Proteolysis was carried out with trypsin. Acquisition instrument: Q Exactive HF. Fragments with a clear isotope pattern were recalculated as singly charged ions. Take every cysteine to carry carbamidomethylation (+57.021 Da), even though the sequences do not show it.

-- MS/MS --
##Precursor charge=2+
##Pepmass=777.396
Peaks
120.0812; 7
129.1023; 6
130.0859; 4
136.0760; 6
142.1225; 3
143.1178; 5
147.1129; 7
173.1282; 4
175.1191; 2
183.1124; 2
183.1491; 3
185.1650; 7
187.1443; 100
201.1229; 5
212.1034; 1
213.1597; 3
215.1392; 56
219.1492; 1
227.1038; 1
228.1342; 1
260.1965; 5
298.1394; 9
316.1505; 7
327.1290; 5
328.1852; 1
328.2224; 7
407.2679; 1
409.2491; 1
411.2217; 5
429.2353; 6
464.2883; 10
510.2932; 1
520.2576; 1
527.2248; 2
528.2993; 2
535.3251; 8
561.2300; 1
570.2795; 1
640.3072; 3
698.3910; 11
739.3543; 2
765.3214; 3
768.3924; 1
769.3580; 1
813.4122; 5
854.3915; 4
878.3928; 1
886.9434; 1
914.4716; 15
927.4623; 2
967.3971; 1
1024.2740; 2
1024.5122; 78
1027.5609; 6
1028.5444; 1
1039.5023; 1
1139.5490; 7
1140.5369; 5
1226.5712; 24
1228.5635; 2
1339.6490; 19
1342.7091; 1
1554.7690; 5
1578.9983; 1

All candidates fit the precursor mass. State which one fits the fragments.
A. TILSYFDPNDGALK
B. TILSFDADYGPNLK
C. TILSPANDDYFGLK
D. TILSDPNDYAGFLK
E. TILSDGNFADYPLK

D: TILSDPNDYAGFLK. Matched b and y ions per candidate: 8 for A, 8 for B, 9 for C, 15 for D and 9 for E.

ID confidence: near certain
Fragment assignments: a2 (187.14); y9 (1024.51); b2 (215.14); y11 (1226.57); y12 (1339.65); y6 (698.39); y4 (464.29); int. LSD-H2O (298.14); y5 (535.33); int. LSD (316.15); y1 (147.11); y10 (1139.55); imm(F) (120.08); b3 (328.22); y1-H2O (129.10); imm(Y) (136.08); int. ILSD (429.24); int. LS (201.12); int. DPN (327.13); y2 (260.20); y7 (813.41); int. LS-CO (173.13); y1-NH3 (130.09); y8 (927.46); int. LS-H2O (183.11); int. PN (212.10); y10²⁺ (570.28); y3 (407.27); prec-H2O²⁺ (768.39); int. PNDYA (561.23)